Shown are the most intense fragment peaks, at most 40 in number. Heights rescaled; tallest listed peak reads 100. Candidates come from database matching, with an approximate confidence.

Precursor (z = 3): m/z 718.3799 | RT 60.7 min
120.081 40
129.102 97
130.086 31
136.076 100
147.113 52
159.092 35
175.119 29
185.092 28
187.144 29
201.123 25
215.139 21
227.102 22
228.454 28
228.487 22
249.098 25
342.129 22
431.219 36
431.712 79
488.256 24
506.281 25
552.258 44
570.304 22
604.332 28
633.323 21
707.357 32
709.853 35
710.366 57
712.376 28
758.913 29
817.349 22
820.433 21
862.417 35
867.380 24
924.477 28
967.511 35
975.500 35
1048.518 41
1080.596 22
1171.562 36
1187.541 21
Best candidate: QHQTRLDIISEDISELQK, probability 60%; something unlisted, probability 40%
Neutral mass: 2152.118 Da
Peak assignments:
120.081 40 ?
129.102 97 y1-H2O
130.086 31 y1-NH3
136.076 100 ?
147.113 52 y1
159.092 35 ?
175.119 29 ?
185.092 28 ?
187.144 29 ?
201.123 25 ?
215.139 21 ?
227.102 22 ?
228.454 28 ?
228.487 22 ?
249.098 25 b2-NH3
342.129 22 ?
431.219 36 b7-H2O(2+)
431.712 79 b7-NH3(2+)
488.256 24 b8-NH3(2+)
506.281 25 ?
552.258 44 ?
570.304 22 ?
604.332 28 y5
633.323 21 b5-H2O
707.357 32 ?
709.853 35 b12-H2O(2+)
710.366 57 ?
712.376 28 parent-H2O(3+)
758.913 29 ?
817.349 22 ?
820.433 21 ?
862.417 35 b7-NH3
867.380 24 ?
924.477 28 ?
967.511 35 ?
975.500 35 b8-NH3
1048.518 41 y9
1080.596 22 ?
1171.562 36 ?
1187.541 21 ?

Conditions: organism=Homo sapiens. Experimental condition: strain: HEK-293T; material: nuclear extract; extract: mNeonGreen-Trap immunoprecipitation. Digestion: trypsin. How were the spectra acquired? On Orbitrap Exploris 480, using HCD.